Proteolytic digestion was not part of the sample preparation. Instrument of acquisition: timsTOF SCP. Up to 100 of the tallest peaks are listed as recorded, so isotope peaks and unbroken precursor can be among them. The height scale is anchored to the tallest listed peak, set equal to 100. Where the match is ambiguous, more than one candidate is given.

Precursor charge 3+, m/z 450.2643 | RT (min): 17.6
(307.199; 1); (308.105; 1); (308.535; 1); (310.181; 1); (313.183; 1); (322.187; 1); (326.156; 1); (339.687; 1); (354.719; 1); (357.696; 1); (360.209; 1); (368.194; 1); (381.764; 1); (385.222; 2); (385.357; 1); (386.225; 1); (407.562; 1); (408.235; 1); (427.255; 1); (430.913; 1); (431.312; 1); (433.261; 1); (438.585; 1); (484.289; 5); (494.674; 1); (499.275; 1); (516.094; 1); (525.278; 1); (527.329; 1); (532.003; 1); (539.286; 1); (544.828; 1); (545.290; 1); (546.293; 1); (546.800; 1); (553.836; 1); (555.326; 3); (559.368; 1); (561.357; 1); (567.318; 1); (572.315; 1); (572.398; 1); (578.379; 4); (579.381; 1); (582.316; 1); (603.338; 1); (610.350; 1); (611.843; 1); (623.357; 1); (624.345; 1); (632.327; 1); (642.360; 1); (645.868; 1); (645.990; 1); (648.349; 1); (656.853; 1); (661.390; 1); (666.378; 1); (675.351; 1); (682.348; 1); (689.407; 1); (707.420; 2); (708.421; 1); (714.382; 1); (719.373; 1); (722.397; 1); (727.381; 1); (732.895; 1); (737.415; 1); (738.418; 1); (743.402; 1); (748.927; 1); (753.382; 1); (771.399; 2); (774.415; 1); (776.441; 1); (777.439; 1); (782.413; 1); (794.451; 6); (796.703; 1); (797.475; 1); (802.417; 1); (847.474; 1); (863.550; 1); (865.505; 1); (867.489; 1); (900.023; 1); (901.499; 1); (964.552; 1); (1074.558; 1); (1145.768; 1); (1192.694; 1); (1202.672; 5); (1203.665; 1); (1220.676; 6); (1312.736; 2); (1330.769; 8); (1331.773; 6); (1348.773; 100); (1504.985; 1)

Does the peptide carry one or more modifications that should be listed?
Nope.

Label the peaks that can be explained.
parent 1348.773 | y6 794.451 | b4 484.289 | b10 1202.672 | y4 578.379 | b5 555.326 | b3 385.222 | b7 771.399 | y5 707.420 | y8 964.552 | b6 642.360 | b6-18 624.345 | y6-17 777.439 | y4 iso1 579.381 | b9 1074.558 | b10 iso1 1203.665 | y7 865.505 | y3 431.312 | b7-18 753.382 | y5-18 689.407 | y4-17 561.357 | a5 527.329 | y6-18 776.441 | a7 743.402 | b3 iso1 386.225 | y5 iso1 708.421 | b3-17 368.194 | y8^3+ 322.187 | y7-18 847.474

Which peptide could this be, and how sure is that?
RLDVASEFRKK
Posterior probability: 99%